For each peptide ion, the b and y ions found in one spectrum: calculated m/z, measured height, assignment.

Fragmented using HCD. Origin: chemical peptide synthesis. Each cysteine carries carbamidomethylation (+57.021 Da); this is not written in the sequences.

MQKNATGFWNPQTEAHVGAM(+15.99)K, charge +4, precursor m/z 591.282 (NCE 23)
(147.113, 3%) (y1)
(260.106, 4%) (b2)
(337.668, 3%) (b6++)
(365.185, 2%) (y3)
(366.179, 2%) (b7++)
(395.529, 18%) (y11+++)
(422.207, 3%) (y4)
(433.543, 6%) (y12+++)
(439.713, 6%) (b8++)
(480.234, 2%) (y9++)
(495.570, 6%) (y13+++)
(502.244, 2%) (b4)
(521.275, 2%) (y5)
(532.753, 7%) (b9++)
(544.264, 3%) (y10++)
(544.593, 2%) (y14+++)
(563.600, 1%) (y15+++)
(589.774, 17%) (b10++)
(592.790, 100%) (y11++)
(597.282, 2%) (y16+++)
(649.812, 38%) (y12++)
(658.334, 3%) (y6)
(674.329, 3%) (b6)
(701.674, 8%) (y19+++)
(702.330, 7%) (b12++)
(729.371, 1%) (y7)
(731.350, 4%) (b7)
(739.339, 5%) (b20+++)
(742.851, 21%) (y13++)
(744.360, 8%) (y20+++)
(816.385, 4%) (y14++)
(844.896, 10%) (y15++)
(858.414, 2%) (y8)
(878.419, 11%) (b8)
(959.461, 3%) (y9)
(1064.498, 1%) (b9)
(1178.541, 3%) (b10)

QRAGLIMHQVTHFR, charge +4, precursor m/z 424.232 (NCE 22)
(308.831, 17%) (y7+++)
(322.187, 17%) (y2)
(413.226, 17%) (b4)
(459.246, 33%) (y3)
(462.744, 100%) (y7++)
(526.310, 33%) (b5)
(528.264, 50%) (y8++)
(560.294, 17%) (y4)

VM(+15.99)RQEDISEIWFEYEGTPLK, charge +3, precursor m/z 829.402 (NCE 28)
(147.113, 18%) (y1)
(357.250, 65%) (y3)
(388.174, 6%) (b6++)
(444.716, 4%) (b7++)
(458.297, 20%) (y4)
(488.232, 11%) (b8++)
(515.319, 27%) (y5)
(552.753, 34%) (b9++)
(609.295, 15%) (b10++)
(644.361, 19%) (y6)
(660.313, 3%) (b5)
(702.335, 32%) (b11++)
(775.340, 21%) (b6)
(775.869, 16%) (b12++)
(807.425, 47%) (y7)
(888.424, 24%) (b7)
(936.467, 71%) (y8)
(975.456, 11%) (b8)
(1083.536, 100%) (y9)
(1104.499, 64%) (b9)
(1217.583, 66%) (b10)
(1269.615, 62%) (y10)
(1403.662, 10%) (b11)

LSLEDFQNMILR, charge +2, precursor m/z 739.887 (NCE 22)
(175.119, 25%) (y1)
(201.123, 25%) (b2)
(288.203, 31%) (y2)
(401.287, 31%) (y3)
(443.250, 38%) (b4)
(532.328, 25%) (y4)
(558.277, 25%) (b5)
(639.829, 75%) (y10++)
(646.370, 44%) (y5)
(683.345, 50%) (y11++)
(774.429, 50%) (y6)
(833.404, 6%) (b7)
(921.497, 50%) (y7)
(1036.524, 100%) (y8)
(1078.487, 12%) (b9)
(1165.567, 88%) (y9)
(1191.571, 12%) (b10)
(1278.651, 19%) (y10)
(1304.656, 19%) (b11)
(1365.683, 12%) (y11)

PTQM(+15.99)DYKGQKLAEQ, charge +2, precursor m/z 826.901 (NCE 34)
(147.076, 100%) (y1)
(199.108, 47%) (b2)
(276.119, 23%) (y2)
(327.166, 38%) (b3)
(347.156, 15%) (y3)
(460.240, 10%) (y4)
(474.202, 15%) (b4)
(588.335, 37%) (y5)
(589.229, 35%) (b5)
(597.285, 24%) (b10++)
(653.827, 45%) (b11++)
(663.822, 9%) (y11++)
(689.345, 37%) (b12++)
(727.851, 13%) (y12++)
(752.292, 12%) (b6)
(753.867, 54%) (b13++)
(773.415, 53%) (y7)
(778.375, 25%) (y13++)
(880.387, 16%) (b7)
(901.510, 33%) (y8)
(1064.573, 35%) (y9)
(1065.467, 10%) (b9)
(1179.600, 19%) (y10)
(1193.562, 11%) (b10)
(1306.646, 14%) (b11)
(1326.636, 11%) (y11)

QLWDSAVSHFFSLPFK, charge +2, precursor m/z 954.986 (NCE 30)
(147.113, 15%) (y1)
(242.150, 30%) (b2)
(294.181, 7%) (y2)
(391.234, 100%) (y3)
(428.229, 5%) (b3)
(504.318, 10%) (y4)
(591.350, 6%) (y5)
(683.861, 10%) (y12++)
(701.325, 11%) (b6)
(738.419, 12%) (y6)
(741.375, 7%) (y13++)
(800.394, 5%) (b7)
(834.414, 24%) (y14++)
(885.487, 12%) (y7)
(890.956, 5%) (y15++)
(1022.546, 11%) (y8)
(1109.578, 36%) (y9)
(1208.646, 27%) (y10)
(1279.683, 11%) (y11)
(1366.715, 19%) (y12)
(1481.742, 16%) (y13)
(1518.738, 5%) (b13)
(1667.822, 7%) (y14)

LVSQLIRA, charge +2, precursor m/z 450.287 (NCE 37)
(213.160, 12%) (b2)
(246.156, 6%) (y2)
(359.240, 8%) (y3)
(472.324, 16%) (y4)
(600.383, 10%) (y5)
(687.415, 100%) (y6)
(786.483, 20%) (y7)

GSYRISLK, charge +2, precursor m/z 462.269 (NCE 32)
(145.061, 11%) (b2)
(147.113, 100%) (y1)
(232.616, 1%) (b4++)
(260.197, 19%) (y2)
(332.674, 8%) (b6++)
(347.229, 11%) (y3)
(390.242, 9%) (y6++)
(433.758, 18%) (y7++)
(460.313, 8%) (y4)
(464.225, 34%) (b4)
(577.309, 13%) (b5)
(616.414, 8%) (y5)
(664.341, 77%) (b6)
(777.425, 68%) (b7)
(779.477, 15%) (y6)

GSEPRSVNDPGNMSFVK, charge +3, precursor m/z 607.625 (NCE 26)
(145.061, 7%) (b2)
(147.113, 8%) (y1)
(246.181, 4%) (y2)
(274.103, 4%) (b3)
(357.182, 1%) (b7++)
(393.250, 3%) (y3)
(414.204, 3%) (b8++)
(440.223, 100%) (y8++)
(471.717, 11%) (b9++)
(480.282, 9%) (y4)
(497.737, 8%) (y9++)
(520.244, 3%) (b10++)
(548.755, 4%) (b11++)
(605.776, 2%) (b12++)
(611.322, 13%) (y5)
(614.289, 1%) (b6)
(713.358, 11%) (b7)
(725.365, 12%) (y6)
(774.385, 62%) (y14++)
(782.387, 30%) (y7)
(827.401, 12%) (b8)
(838.907, 13%) (y15++)
(879.439, 66%) (y8)
(942.428, 56%) (b9)
(994.466, 7%) (y9)
(1096.502, 1%) (b11)
(1108.509, 3%) (y10)

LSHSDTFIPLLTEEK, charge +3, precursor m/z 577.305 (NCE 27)
(276.155, 4%) (y2)
(394.682, 4%) (b7++)
(405.198, 2%) (y3)
(415.237, 78%) (y7++)
(425.214, 1%) (b4)
(451.224, 2%) (b8++)
(471.779, 3%) (y8++)
(499.751, 2%) (b9++)
(506.246, 8%) (y4)
(540.241, 2%) (b5)
(619.330, 20%) (y5)
(641.289, 7%) (b6)
(732.414, 10%) (y6)
(788.357, 65%) (b7)
(829.467, 100%) (y7)
(901.441, 25%) (b8)
(942.551, 2%) (y8)

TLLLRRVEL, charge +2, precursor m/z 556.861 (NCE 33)
(132.102, 49%) (y1)
(215.139, 100%) (b2)
(261.145, 4%) (y2)
(328.223, 18%) (b3)
(336.711, 2%) (y5++)
(377.258, 28%) (b6++)
(393.253, 7%) (y6++)
(426.793, 9%) (b7++)
(449.795, 14%) (y7++)
(491.314, 67%) (b8++)
(506.337, 10%) (y8++)
(516.314, 14%) (y4)
(597.408, 6%) (b5)
(672.415, 4%) (y5)
(785.499, 4%) (y6)
(898.583, 6%) (y7)

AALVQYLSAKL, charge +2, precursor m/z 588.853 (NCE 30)
(132.102, 4%) (y1)
(143.081, 26%) (b2)
(256.166, 100%) (b3)
(260.197, 23%) (y2)
(331.234, 10%) (y3)
(355.234, 18%) (b4)
(411.740, 4%) (y7++)
(418.266, 38%) (y4)
(461.274, 5%) (y8++)
(483.293, 4%) (b5)
(517.816, 2%) (y9++)
(531.350, 21%) (y5)
(646.356, 7%) (b6)
(694.413, 45%) (y6)
(759.440, 3%) (b7)
(822.472, 73%) (y7)
(846.472, 2%) (b8)
(921.540, 56%) (y8)
(1034.625, 19%) (y9)
(1105.662, 3%) (y10)

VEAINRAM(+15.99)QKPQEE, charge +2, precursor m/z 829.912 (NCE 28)
(229.118, 5%) (b2)
(300.155, 10%) (b3)
(502.214, 100%) (y4)
(627.835, 5%) (b11++)
(630.309, 10%) (y5)
(691.864, 15%) (b12++)
(715.856, 25%) (y12++)
(756.385, 20%) (b13++)
(901.456, 5%) (b8)
(1029.515, 10%) (b9)
(1157.609, 50%) (b10)